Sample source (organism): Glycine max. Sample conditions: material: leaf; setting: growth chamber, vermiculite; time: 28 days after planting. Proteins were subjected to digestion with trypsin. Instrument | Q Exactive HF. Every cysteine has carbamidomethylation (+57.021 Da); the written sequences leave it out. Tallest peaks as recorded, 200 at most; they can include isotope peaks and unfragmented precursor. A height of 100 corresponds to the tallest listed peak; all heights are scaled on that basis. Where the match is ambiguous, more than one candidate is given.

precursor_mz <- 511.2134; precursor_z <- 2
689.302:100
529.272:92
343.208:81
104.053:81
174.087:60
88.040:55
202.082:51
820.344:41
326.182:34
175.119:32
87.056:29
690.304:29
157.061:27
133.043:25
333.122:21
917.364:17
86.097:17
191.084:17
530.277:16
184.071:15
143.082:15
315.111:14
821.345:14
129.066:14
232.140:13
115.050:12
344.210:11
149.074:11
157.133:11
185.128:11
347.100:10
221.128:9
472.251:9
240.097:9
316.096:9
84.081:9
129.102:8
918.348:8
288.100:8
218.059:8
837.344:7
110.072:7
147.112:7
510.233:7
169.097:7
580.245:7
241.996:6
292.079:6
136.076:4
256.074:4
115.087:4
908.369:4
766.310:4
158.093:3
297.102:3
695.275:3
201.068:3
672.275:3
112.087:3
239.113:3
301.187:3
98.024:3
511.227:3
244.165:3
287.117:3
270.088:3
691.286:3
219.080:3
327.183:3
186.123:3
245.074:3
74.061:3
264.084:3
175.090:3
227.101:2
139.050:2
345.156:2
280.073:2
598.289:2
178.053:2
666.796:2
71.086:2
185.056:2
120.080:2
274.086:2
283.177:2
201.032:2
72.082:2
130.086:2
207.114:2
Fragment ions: y1 +R at 175.119, y3 +PA at 343.208, y4 +E at 472.251, y5 +G at 529.272, y6 +C at 689.302, y6(2+) at 345.156, y7 +M at 820.344, b2 +NS at 202.082, b3 +M at 333.122, y1-NH3 at 158.093, y3-NH3 at 326.182, y6-NH3 at 672.275, b2-H2O at 184.071, b2-NH3 at 185.056, b3-H2O at 315.111, b3-NH3 at 316.096, a1 at 87.056, a2 at 174.087, int(PA) at 169.097, int(SM-CO) at 191.084, int(SM-H2O) at 201.068, int(CG) at 218.059, int(SM) at 219.080, int(EP) at 227.101, int(MC-CO) at 264.084, int(MC) at 292.079, int(CGE) at 347.100, Imm-M at 104.053, Imm-R-NH3 at 112.087, Imm-C(cam) at 133.043, a2 iso1 at 175.090, y3-NH3 iso1 at 327.183, y3 iso1 at 344.210, y5 iso1 at 530.277, y6 iso1 at 690.304, y7 iso1 at 821.345
First choice: NSMCGEPAR
Est. probability: 99%
Molecular formula: C38H64N14O15S2 | Monoisotopic mass: 1020.4117 Da | Backbone bonds with an ion: 6 of 8 | Measured neutral mass: 1020.412 Da | Residues whose order the peaks leave open: N1-S2, P7-A8